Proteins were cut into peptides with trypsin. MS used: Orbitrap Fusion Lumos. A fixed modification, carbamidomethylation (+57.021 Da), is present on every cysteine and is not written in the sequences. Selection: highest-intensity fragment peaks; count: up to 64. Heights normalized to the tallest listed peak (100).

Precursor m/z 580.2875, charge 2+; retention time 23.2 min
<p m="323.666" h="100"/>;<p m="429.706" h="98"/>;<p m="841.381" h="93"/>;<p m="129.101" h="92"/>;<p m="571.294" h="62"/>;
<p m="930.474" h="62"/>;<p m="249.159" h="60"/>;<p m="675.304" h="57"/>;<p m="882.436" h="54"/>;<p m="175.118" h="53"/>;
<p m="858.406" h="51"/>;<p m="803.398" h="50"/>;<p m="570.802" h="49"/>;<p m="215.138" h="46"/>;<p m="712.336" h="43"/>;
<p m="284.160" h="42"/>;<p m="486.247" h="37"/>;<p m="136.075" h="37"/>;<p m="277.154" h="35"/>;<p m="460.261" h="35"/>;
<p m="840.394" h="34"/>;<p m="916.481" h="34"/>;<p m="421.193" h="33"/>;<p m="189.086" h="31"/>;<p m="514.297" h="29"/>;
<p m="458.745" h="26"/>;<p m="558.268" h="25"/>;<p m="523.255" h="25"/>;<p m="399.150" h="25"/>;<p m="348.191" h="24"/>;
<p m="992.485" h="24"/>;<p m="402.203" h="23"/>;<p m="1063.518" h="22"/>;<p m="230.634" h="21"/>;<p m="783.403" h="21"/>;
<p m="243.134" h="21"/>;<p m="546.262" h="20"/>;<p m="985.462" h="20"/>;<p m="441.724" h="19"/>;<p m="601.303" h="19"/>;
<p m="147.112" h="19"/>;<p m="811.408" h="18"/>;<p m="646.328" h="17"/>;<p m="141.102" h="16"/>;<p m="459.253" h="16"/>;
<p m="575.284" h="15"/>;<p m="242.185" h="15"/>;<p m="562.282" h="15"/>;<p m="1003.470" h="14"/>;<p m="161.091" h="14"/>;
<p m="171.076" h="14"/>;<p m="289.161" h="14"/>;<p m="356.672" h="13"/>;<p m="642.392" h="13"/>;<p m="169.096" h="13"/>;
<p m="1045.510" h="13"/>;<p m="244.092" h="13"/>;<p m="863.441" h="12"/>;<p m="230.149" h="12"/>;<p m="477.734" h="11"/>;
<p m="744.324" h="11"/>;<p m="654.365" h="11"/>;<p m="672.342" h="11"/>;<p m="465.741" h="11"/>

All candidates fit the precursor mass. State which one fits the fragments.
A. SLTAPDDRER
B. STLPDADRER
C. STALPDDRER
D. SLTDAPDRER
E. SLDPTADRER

The answer is B, STLPDADRER.

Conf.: near certain, 99%
Assignments:
- a2+, 161.091
- b2-H2O+, 171.076
- y1+, 175.118
- b2+, 189.086
- int(TL), 215.138
- b3-H2O+, 284.160
- y5++, 323.666
- int(PDAD), 399.150
- y7-NH3++, 421.193
- y7++, 429.706
- y3+, 460.261
- y8-NH3++, 477.734
- y8++, 486.247
- y4-NH3+, 558.268
- y4+, 575.284
- y5+, 646.328
- y6-NH3+, 744.324
- y7-H2O+, 840.394
- y7-NH3+, 841.381
- y7+, 858.406
- b9+, 985.462